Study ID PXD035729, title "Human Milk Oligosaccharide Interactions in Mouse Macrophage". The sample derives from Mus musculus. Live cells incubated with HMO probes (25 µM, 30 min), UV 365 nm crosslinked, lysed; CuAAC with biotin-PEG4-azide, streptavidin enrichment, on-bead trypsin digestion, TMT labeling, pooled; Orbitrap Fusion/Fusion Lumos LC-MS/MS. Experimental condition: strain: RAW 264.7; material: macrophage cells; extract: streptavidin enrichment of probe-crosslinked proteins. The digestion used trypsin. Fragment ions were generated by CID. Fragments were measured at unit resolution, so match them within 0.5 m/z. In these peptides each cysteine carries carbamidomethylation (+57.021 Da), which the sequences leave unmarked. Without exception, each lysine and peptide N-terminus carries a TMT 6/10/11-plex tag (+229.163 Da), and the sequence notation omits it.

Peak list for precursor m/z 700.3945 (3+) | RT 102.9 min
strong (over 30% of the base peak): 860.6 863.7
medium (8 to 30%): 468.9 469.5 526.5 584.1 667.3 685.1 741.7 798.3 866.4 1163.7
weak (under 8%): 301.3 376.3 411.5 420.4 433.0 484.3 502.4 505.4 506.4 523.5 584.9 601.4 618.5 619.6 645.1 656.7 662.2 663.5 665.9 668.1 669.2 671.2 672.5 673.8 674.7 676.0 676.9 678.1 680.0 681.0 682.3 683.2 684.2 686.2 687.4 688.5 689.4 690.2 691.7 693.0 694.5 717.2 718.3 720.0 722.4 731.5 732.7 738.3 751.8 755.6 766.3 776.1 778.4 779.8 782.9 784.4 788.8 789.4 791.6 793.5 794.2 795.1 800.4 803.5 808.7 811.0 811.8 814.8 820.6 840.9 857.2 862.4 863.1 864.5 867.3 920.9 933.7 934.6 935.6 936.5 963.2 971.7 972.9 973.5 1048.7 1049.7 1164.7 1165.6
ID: KSFN(deam)DDAMLIEK
Confidence in the match: near certain, 98%
Runners-up: none
Mods: deamidation on N4 | Chemical formula: C85[13C]12H158N17[15N]3O28S | Calculated monoisotopic mass: 2098.1589 Da | Matched intensity: 30% | Bond coverage: 8 of 11 | Source protein: Methylcrotonoyl-CoA carboxylase subunit alpha, mitochondrial (Mccc1, Q99MR8) | Residues: 233-244 | Species: Mus musculus | Neutral mass: 2098.162 Da | Residues the ladder does not order: K1-N4
Identified fragments: 376.3 y(1)+ +K, 505.4 y(2)+ +E, 618.5 y(3)+ +I, 731.5 y(4)+ +L, 933.7 y(6)+ +AM, 1048.7 y(7)+ +D, 1163.7 y(8)+ +D, 468.9 b(4)++, 526.5 b(5)++ +D, 584.1 b(6)++ +D, 619.6 b(7)++ +A, 685.1 b(8)++ +M, 741.7 b(9)++ +L, 798.3 b(10)++ +I, 601.4 y(3)-NH3+, 506.4 y(2)+ 13C, 934.6 y(6)+ 13C, 1049.7 y(7)+ 13C, 1164.7 y(8)+ 13C